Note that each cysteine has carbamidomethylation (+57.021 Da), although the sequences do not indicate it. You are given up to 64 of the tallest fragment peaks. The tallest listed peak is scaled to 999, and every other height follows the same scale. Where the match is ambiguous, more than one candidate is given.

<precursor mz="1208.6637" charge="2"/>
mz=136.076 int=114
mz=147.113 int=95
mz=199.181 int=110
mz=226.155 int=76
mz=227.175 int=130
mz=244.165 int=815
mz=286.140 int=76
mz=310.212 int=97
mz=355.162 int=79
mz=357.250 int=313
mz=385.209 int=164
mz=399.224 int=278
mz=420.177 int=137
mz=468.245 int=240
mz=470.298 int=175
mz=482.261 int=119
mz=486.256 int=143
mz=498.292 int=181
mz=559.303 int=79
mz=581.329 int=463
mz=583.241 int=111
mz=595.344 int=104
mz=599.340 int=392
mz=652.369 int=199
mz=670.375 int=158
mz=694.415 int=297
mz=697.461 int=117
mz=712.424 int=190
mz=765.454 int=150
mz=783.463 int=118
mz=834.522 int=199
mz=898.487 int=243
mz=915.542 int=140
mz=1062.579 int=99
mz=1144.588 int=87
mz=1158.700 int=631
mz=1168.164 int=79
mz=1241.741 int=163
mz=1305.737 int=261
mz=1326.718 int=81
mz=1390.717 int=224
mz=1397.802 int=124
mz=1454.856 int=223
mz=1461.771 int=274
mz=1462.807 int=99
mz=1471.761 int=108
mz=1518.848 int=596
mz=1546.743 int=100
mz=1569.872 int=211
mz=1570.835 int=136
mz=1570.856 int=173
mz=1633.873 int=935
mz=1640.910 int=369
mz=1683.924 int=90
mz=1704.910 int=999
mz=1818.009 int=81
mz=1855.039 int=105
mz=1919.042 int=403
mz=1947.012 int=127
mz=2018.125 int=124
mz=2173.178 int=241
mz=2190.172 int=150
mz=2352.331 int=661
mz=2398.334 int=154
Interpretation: LLGDVTIAN[Deamidated]GGVM[Oxidation]PNIHNLLLPK, confident, 99%
Formula: C108H182N28O32S
Monoisotopic mass: 2415.3196 Da
Error: -2.8 ppm
Explained intensity: 71%
Backbone bonds with an ion: 15 of 22
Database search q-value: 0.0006
Neutral mass: 2415.313 Da
Fragment annotation: 147.113 (y1) | 199.181 (a2) | 226.155 (y2-H2O) | 227.175 (b2) | 244.165 (y2) | 286.140 (LGD internal) | 357.250 (y3) | 385.209 (LGDV internal) | 399.224 (b4) | 470.298 (a5) | 498.292 (b5) | 581.329 (b6-H2O) | 599.340 (b6) | 694.415 (b7-H2O) | 697.461 (y6) | 712.424 (b7) | 765.454 (b8-H2O) | 783.463 (b8) | 834.522 (y7) | 898.487 (b9) | 1158.700 (y10) | 1241.741 (y11-CH4SO) | 1305.737 (y11) | 1454.856 (y14-CH4SO) | 1518.848 (y14) | 1569.872 (y15-CH4SO) | 1633.873 (y15) | 1640.910 (y16-CH4SO) | 1704.910 (y16) | 1818.009 (y17) | 1855.039 (y18-CH4SO) | 1919.042 (y18) | 1947.012 (b19) | 2018.125 (y19) | 2173.178 (b21) | 2190.172 (y21)

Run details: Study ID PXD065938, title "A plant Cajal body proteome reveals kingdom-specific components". Organism(s): Nicotiana benthamiana. The digest was prepared with trypsin. Peaks come from MaxQuant's processed lists, in which most multiply charged fragments are given as 1+.